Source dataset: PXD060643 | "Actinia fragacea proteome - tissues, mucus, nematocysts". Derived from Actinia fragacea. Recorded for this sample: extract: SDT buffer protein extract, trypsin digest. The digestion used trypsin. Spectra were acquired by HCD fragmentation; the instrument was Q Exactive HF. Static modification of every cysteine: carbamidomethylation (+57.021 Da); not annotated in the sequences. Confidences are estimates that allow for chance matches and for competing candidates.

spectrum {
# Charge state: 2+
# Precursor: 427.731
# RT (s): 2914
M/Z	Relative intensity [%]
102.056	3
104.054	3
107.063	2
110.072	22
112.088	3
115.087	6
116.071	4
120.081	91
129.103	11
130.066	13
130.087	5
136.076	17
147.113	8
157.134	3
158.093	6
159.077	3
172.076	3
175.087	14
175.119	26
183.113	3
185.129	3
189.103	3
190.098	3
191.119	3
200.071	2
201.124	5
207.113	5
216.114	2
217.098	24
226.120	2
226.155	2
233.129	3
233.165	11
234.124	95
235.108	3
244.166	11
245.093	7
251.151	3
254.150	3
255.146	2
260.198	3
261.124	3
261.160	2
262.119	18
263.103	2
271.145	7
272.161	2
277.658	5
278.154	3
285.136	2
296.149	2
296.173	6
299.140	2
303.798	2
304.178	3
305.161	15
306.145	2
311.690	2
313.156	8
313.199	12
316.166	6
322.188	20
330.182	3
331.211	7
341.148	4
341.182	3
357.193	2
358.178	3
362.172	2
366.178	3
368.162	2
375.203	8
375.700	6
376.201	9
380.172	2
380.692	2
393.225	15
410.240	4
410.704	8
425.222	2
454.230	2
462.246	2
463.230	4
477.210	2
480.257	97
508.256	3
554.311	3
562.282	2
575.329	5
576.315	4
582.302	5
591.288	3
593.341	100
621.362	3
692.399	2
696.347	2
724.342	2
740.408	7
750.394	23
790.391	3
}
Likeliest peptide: NFLSAFR
Confidence in the match: almost certain
Could also be: -
PTMs: none; Molecular formula: C40H59N11O10; Monoisotopic mass: 853.4446 Da; Protein: Glutathione S-transferase DHAR1, mitochondrial-like (LOC116304405, A0A6P8IUZ5); Location: 113-119; Measured neutral mass: 853.447 Da
Interpreted peaks:
mz,ion
175.119,y1
322.188,y2
393.225,y3
480.257,y4
593.341,y5
740.408,y6
262.119,b2
375.203,b3
158.093,y1-NH3
304.178,y2-H2O
305.161,y2-NH3
376.201,y3-NH3
462.246,y4-H2O
463.230,y4-NH3
575.329,y5-H2O
576.315,y5-NH3
245.093,b2-NH3
357.193,b3-H2O
358.178,b3-NH3
234.124,a2
159.077,SA internal
183.113,LS-H2O internal
201.124,LS internal
233.165,FL-CO internal
254.150,LSA-H2O internal
261.160,FL internal
272.161,LSA internal
306.145,SAF internal
112.088,R-NH3 immonium
120.081,F immonium